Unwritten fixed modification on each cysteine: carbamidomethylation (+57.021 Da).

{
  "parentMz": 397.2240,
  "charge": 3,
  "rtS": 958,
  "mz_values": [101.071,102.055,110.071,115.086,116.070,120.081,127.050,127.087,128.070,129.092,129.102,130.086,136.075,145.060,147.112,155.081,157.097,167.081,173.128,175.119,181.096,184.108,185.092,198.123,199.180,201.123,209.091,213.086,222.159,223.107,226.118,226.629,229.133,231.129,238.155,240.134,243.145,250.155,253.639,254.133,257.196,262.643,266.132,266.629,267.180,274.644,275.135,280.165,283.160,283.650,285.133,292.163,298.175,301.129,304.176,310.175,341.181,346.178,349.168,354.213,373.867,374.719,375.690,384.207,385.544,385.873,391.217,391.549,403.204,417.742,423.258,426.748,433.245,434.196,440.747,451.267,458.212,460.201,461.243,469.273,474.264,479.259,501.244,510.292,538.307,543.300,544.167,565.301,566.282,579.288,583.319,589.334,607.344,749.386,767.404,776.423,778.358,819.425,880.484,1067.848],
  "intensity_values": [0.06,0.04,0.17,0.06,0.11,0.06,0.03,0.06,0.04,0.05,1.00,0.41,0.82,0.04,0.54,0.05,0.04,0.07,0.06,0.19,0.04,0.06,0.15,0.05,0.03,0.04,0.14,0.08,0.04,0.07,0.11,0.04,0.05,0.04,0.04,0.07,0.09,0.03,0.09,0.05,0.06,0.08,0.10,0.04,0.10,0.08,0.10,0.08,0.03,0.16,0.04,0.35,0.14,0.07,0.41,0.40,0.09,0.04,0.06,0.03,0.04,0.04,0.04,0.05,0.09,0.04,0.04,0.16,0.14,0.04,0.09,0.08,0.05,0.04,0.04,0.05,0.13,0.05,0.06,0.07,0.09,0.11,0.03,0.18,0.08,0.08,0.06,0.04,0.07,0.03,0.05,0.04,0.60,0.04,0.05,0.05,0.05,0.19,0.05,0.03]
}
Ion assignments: y1 +K = 147.112, y2 +Y = 310.175, y3 +I = 423.258, y4 +S = 510.292, y5 +P = 607.344, y5(2+) = 304.176, y7 +PD = 819.425, y8(2+) +K = 474.264, y9(2+) +K = 538.307, b2 +NK = 243.145, b5 +KPD = 583.319, b5(2+) = 292.163, b7 +PS = 767.404, b7(2+) = 384.207, b8 +I = 880.484, b8(2+) = 440.747, y1-H2O = 129.102, y1-NH3 = 130.086, y5-H2O = 589.334, b2-NH3 = 226.118, b3-NH3 = 354.213, b4-NH3 = 451.267, b5-H2O(2+) = 283.160, b5-NH3(2+) = 283.650, b7-H2O = 749.386, b7-NH3(2+) = 375.690, p-H2O(3+) = 391.217, p-NH3(3+) = 391.549, internal PS-CO = 157.097, internal PS-H2O = 167.081, internal SI-CO = 173.128, internal PS = 185.092, internal SI = 201.123, internal PD = 213.086, internal KK = 257.196, internal PSI-H2O = 280.165, internal PSI = 298.175, internal KPD = 341.181, internal KKPD = 469.273, imm(Y) = 136.075
Possible peptides:
* NKKPDPSIYK - 99%
Modified residues: none | Elemental formula: C54H88N14O16 | Calculated monoisotopic mass: 1188.6503 Da | Mass error: -0.1 ppm | Intensity explained: 65% | Precursor neutral mass: 1188.650 Da | Order not shown by the fragments: P4-D5

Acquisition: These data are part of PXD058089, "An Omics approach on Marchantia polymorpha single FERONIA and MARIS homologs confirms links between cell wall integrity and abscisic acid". Species sampled: Marchantia polymorpha. The sample: run type: fraction series; material: thallus with rhizoids; pooled conditions: Tak-1, Tak-2, Mpfer-1, Mpmri-1; extract: strong cation exchange fractionation; fraction: SCX fraction 8. The protease here was trypsin. Instrument: Q Exactive Plus; fragmentation: HCD.